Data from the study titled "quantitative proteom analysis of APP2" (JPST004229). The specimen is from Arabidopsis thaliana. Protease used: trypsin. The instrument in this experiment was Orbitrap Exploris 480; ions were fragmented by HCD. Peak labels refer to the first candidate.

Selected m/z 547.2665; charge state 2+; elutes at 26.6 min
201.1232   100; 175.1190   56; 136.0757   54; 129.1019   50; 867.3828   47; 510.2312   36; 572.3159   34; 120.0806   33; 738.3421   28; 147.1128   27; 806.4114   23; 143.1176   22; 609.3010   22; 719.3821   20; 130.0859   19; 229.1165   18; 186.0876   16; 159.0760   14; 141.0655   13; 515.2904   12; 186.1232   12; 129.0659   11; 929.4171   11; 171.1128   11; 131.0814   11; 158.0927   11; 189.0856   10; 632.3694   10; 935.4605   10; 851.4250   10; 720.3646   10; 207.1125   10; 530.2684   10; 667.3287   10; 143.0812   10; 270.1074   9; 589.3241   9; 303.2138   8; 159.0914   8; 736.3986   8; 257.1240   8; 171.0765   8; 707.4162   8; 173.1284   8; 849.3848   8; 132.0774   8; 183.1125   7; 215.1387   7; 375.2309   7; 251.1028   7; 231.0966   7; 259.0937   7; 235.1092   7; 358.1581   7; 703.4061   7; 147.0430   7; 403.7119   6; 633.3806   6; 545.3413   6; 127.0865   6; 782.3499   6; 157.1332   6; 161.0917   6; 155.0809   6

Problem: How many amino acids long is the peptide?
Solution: It contains 10 residues.

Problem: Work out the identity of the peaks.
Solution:
129.1019	y(1)-H2O
572.3159	y(5)
120.0806	imm(F)
147.1128	y(1)
806.4114	y(7)
719.3821	y(6)
130.0859	y(1)-NH3
159.0760	b(2)
141.0655	b(2)-H2O
515.2904	y(4)
929.4171	b(9)-H2O
131.0814	a(2)
935.4605	y(8)
270.1074	b(3)-H2O
303.2138	y(2)
403.7119	y(7)++

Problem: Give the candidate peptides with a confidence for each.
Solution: {"GTESFGPDRK": "99%"}